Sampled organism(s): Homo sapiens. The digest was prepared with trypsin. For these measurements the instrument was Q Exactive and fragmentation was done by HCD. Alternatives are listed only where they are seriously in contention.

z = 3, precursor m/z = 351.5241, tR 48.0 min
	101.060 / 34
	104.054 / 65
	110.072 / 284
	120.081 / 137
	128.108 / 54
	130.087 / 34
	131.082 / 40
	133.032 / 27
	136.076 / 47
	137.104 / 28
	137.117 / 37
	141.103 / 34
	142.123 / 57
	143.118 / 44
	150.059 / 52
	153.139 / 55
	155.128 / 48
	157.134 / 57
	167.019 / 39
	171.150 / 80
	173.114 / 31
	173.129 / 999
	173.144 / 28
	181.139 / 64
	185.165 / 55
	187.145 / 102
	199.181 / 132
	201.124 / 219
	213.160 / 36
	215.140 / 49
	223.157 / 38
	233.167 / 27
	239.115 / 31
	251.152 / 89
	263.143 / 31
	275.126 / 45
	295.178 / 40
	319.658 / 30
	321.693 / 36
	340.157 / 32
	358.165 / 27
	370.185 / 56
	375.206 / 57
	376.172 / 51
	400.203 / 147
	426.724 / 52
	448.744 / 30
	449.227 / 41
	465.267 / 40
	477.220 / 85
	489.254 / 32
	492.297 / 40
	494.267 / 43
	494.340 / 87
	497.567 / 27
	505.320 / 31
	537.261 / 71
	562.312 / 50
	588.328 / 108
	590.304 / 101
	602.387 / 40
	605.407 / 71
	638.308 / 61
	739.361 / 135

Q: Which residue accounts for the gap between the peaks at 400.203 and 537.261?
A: The peaks are 137.058 apart, matching histidine (H) with residue mass 137.059.

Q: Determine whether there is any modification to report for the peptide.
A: No.

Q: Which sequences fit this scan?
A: SLITTHHLM 99%

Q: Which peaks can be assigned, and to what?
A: 104.054 (imm. M); 110.072 (imm. H); 150.059 (y1+); 173.129 (a2+); 187.145 (internal-IT-CO); 201.124 (b2+); 215.140 (internal-IT); 223.157 (internal-HL-CO); 239.115 (internal-TH); 251.152 (internal-HL); 263.143 (y2+); 275.126 (internal-HH); 319.658 (y5++); 358.165 (internal-THH-H2O); 370.185 (y6++); 376.172 (internal-THH); 400.203 (y3+); 426.724 (y7++); 477.220 (internal-TTHH); 489.254 (internal-THHL); 537.261 (y4+); 638.308 (y5+); 739.361 (y6+)

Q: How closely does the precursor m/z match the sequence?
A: The theoretical value, m/z 351.5234, yields a relative error of +1.9 ppm.

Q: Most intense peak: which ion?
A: Ion a2+ is the peak at m/z 173.129: the first 2 residues (SL), charge 1+, minus CO.

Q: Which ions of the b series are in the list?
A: b2.

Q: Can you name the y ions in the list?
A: y1, y2, y3, y4, y5, y6 and y7.